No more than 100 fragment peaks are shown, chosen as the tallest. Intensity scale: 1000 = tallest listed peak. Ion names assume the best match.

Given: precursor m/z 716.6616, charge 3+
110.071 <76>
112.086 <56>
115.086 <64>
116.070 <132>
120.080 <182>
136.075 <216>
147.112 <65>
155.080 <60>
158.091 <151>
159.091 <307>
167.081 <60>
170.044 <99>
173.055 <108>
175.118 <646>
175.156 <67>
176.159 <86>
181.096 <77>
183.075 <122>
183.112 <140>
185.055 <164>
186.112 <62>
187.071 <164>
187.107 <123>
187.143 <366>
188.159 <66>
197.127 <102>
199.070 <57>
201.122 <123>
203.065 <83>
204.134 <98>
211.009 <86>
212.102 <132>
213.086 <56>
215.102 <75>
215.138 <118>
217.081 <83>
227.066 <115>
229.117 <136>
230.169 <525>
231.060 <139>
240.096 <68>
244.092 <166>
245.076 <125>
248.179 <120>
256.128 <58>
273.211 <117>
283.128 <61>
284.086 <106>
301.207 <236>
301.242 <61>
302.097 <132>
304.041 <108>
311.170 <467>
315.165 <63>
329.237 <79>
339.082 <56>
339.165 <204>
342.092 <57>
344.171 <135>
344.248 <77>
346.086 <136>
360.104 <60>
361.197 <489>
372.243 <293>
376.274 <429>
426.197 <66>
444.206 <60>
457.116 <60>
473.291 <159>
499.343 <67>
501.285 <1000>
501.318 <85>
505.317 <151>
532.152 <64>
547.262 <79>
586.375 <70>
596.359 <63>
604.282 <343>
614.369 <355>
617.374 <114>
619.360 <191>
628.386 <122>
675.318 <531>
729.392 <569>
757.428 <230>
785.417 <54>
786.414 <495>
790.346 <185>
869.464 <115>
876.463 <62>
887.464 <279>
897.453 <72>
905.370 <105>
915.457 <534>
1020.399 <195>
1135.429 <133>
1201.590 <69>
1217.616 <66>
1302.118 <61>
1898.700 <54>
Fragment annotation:
y1+ +R	175.118
y2+ +W	361.197
y4+ +GE	547.262
y5+ +G	604.282
y6+ +A	675.318
y7+ +D	790.346
y8+ +D	905.370
y9+ +D	1020.399
y10+ +D	1135.429
b1+ +[TMT6plex]-A	301.207
b2+ +A	372.243
b3+ +E	501.285
b4+ +I	614.369
y1-NH3+	158.091
y2-NH3+	344.171
b4-H2O+	596.359
b7-NH3+	897.453
a1+	273.211
a2+	344.248
a3+	473.291
a4+	586.375
DAG internal	244.092
DDA internal	302.097
DDD internal	346.086
Imm-R-NH3	112.086
Imm-W	159.091
intact tag	230.169
Possible sequences:
#1 [TMT6plex]-AAEINGEVDDDDAGGEWR: near certain
Chemical formula: C86[13C]4H135N24[15N]O36; Calculated mass: 2146.9606 Da; Precursor mass error: +1.1 ppm; Backbone bonds with an ion: 13 of 17; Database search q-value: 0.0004; Protein: Unconventional myosin-XVIIIa (MYO18A, Q92614); Location: 1355-1372; Observed mass: 2146.963 Da; Order not shown by the fragments: N5-V8, G15-E16

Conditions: In terms of species, the sample is from Homo sapiens. Recorded for this sample: strain: KKU-100; material: biliary tract cancer cells; extract: whole proteome. The sample was digested using trypsin. Which instrument? Q Exactive.